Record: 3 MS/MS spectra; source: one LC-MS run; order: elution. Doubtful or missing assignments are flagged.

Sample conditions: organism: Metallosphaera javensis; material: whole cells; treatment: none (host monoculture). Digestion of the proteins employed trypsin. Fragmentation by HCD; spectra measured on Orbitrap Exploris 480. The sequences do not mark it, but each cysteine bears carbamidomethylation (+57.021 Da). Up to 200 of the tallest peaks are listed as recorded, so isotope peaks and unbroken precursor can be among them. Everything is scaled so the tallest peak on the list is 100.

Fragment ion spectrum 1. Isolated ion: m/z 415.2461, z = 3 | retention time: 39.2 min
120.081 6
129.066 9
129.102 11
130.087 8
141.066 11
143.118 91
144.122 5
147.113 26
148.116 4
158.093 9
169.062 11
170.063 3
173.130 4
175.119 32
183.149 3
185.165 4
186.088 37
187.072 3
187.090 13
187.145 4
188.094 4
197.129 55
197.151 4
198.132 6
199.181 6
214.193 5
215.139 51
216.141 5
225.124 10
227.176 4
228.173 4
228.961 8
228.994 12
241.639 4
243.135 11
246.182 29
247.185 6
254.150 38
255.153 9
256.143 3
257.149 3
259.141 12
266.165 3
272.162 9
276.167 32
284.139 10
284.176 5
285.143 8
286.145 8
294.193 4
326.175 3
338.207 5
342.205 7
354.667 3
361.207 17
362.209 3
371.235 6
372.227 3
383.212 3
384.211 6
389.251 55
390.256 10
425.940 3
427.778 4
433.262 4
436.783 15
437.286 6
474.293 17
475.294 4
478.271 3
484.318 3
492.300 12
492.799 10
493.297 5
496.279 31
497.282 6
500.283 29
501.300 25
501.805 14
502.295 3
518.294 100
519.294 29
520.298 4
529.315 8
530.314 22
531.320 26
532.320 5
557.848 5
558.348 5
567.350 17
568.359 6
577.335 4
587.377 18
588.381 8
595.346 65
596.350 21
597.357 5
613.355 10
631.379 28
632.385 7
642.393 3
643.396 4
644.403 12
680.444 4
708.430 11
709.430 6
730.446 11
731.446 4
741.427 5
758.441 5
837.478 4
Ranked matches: {"ELEK(me)VIELTR": "90%"}
Modifications: methylation on K4; Precursor mass error: -1.5 ppm; Stretches of unproven order: none
Ions assigned: y1-NH3 (158.093), y1 (175.119), a2 (215.139), a2 iso1 (216.141), b2-H2O (225.124), b2 (243.135), internal EK(me)-H2O (254.150), internal EK(me)-H2O iso1 (255.153), y2-NH3 (259.141), internal EK(me) (272.162), y2 (276.167), internal VIE (342.205), y3-NH3 (372.227), y3 (389.251), y3 iso1 (390.256), y7-H2O^2 (427.778), y7^2 (436.783), y7^2 iso1 (437.286), y8-H2O^2 (492.300), y8-H2O^2 iso1 (492.799), y8-H2O^2 iso2 (493.297), b4-H2O (496.279), b4-H2O iso1 (497.282), y4-H2O (500.283), y8^2 (501.300), y8^2 iso1 (501.805), y4 (518.294), y4 iso1 (519.294), y4 iso2 (520.298), y9^2 (557.848), y9^2 iso1 (558.348), b5-H2O (595.346), b5-H2O iso1 (596.350), b5-H2O iso2 (597.357), b5 (613.355), y5 (631.379), y5 iso1 (632.385), b6-H2O (708.430), b6-H2O iso1 (709.430), y6 (730.446), y6 iso1 (731.446), b7-H2O (837.478)

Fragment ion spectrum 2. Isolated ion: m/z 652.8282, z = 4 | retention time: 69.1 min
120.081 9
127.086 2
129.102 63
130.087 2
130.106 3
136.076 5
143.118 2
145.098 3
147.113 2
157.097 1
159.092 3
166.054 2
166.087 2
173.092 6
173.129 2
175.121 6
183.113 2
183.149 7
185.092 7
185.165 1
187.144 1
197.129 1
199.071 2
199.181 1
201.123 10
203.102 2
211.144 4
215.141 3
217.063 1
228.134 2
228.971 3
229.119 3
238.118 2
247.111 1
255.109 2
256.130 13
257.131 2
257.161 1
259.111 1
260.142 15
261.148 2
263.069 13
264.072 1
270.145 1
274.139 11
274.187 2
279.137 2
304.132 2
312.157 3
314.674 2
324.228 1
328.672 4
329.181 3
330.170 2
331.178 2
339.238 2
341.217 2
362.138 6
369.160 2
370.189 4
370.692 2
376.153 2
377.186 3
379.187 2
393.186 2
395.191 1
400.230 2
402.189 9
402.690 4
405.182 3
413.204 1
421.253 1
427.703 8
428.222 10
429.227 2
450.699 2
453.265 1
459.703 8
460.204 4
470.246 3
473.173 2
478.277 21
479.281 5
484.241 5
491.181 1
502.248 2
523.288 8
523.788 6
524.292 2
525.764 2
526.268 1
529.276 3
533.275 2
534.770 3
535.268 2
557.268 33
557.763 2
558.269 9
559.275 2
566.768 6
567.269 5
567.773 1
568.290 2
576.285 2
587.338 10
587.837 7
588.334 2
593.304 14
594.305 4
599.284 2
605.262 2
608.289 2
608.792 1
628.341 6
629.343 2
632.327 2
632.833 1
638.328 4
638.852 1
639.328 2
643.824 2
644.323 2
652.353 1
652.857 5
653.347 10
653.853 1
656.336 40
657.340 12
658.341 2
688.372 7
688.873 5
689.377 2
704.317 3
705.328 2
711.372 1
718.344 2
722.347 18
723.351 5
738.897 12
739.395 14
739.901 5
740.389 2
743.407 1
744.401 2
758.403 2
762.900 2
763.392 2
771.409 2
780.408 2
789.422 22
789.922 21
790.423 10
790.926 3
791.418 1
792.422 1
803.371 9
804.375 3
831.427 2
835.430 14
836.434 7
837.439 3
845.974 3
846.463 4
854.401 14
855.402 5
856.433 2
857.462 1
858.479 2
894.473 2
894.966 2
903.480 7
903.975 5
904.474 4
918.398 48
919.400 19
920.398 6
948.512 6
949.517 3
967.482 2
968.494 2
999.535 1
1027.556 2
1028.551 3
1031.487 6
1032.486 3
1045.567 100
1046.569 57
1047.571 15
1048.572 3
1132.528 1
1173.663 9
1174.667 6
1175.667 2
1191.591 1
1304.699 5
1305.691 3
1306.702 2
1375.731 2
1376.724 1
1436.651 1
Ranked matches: none found

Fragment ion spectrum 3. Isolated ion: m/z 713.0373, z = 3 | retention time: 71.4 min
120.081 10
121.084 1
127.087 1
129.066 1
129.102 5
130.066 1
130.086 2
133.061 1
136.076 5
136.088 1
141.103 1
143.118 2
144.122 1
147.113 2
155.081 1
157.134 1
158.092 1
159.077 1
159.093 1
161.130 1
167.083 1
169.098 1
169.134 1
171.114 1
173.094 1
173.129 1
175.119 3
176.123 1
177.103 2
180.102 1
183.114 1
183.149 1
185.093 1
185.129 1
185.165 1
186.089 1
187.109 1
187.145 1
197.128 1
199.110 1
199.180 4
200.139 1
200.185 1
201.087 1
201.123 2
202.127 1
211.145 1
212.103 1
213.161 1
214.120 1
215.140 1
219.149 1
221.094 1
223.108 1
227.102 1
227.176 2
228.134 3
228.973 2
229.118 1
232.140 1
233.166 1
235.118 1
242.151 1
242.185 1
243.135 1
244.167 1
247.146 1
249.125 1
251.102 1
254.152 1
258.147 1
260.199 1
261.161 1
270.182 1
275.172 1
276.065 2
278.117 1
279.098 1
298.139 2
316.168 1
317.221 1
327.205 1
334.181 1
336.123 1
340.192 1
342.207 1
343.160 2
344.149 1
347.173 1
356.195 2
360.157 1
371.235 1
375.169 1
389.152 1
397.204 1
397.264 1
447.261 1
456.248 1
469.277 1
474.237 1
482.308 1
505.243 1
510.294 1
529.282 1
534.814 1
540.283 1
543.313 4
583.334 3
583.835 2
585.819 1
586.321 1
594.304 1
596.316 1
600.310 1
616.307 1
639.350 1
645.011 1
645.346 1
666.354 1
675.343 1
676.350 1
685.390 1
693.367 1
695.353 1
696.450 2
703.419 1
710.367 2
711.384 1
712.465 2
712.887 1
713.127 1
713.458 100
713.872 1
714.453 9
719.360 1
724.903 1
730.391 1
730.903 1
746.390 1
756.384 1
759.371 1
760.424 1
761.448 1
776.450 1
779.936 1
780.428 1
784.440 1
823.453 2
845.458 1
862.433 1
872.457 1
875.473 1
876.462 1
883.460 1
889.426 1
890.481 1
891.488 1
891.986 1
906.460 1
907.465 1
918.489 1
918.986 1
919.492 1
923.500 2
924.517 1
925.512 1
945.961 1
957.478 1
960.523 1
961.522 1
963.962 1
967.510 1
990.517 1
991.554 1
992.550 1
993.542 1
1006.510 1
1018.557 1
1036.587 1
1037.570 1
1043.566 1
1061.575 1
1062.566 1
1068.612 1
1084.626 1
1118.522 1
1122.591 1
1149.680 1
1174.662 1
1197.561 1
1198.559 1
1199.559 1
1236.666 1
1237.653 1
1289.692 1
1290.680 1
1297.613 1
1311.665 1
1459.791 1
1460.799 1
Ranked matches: {"GFPGGYVGLDLTHLGE(me)SYIK": "35%", "other": "65%"}
Ions assigned: imm. F (120.081), imm. F iso1 (121.084), y1-H2O (129.102), y1-NH3 (130.086), imm. Y (136.076), y1 (147.113), a2 (177.103), internal PGG (212.103), y2-H2O (242.185), y2 (260.199), internal VGL (270.182), internal GGY (278.117), internal LDL (342.207), y6-NH3^2 (347.173), internal PGGY (375.169), internal PGGYV (474.237), y4 (510.294), y18^3 (645.011), y18^3 iso1 (645.346), y12-NH3^2 (693.367), y6 (710.367), y13^2 (730.391), y14^2 (779.936), y7 (823.453), y17^2 (918.489), y17^2 iso1 (918.986), y17^2 iso2 (919.492), y8 (960.523), y8 iso1 (961.522), y9-H2O (1043.566), y9 (1061.575), y10 (1174.662), y11 (1289.692), y13 (1459.791), y13 iso1 (1460.799)